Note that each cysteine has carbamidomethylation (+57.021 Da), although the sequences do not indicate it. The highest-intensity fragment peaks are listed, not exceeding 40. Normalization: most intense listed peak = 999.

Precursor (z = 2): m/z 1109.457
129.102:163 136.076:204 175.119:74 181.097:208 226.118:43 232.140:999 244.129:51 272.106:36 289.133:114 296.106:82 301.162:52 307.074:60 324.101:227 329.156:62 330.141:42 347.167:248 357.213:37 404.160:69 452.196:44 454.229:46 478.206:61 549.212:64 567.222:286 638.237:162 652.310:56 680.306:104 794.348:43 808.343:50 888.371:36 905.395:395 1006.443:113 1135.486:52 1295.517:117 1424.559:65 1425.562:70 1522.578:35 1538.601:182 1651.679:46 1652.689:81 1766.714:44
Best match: YCKDINECETPGICMN[Deamidated]GR
Reliability: very strong, 99%
Mods: deamidation on N16 | Chemical formula: C88H140N26O33S4 | Calculated mass: 2216.8959 Da | Bond coverage: 15 of 17 | Protein match: Fibrillin-1 (FBN1, P35555) | Residues: 610-627 | Measured neutral mass: 2216.899 Da | Stretches of unproven order: Y1-C2, G12-I13
Identified fragments:
- 175.119: y1+
- 232.140: y2+
- 347.167: y3+
- 478.206: y4+
- 638.237: y5+
- 808.343: y7+
- 905.395: y8+
- 1006.443: y9+
- 1135.486: y10+
- 1295.517: y11+
- 1424.559: y12+
- 1538.601: y13+
- 1651.679: y14+
- 1766.714: y15+
- 324.101: b2+
- 452.196: b3+
- 567.222: b4+
- 680.306: b5+
- 794.348: b6+
- 329.156: y3-H2O+
- 330.141: y3-NH3+
- 888.371: y8-NH3+
- 549.212: b4-H2O+
- 296.106: a2+
- 652.310: a5+
- 244.129: internal-KD
- 289.133: internal-CK
- 357.213: internal-KDI
- 404.160: internal-CKD
- 136.076: imm Y
- 1425.562: y12+ isotope
- 1652.689: y14+ isotope

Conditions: Source species: Homo sapiens. Sample conditions: clinical group: histologically normal; time: adult; material: rectum; extract: basic reversed-phase peptide fractionation; method: basic reversed-phase fractionation, LTQ Orbitrap Elite; fraction: 21. Proteolysis: trypsin. Note that fragmentation was by HCD.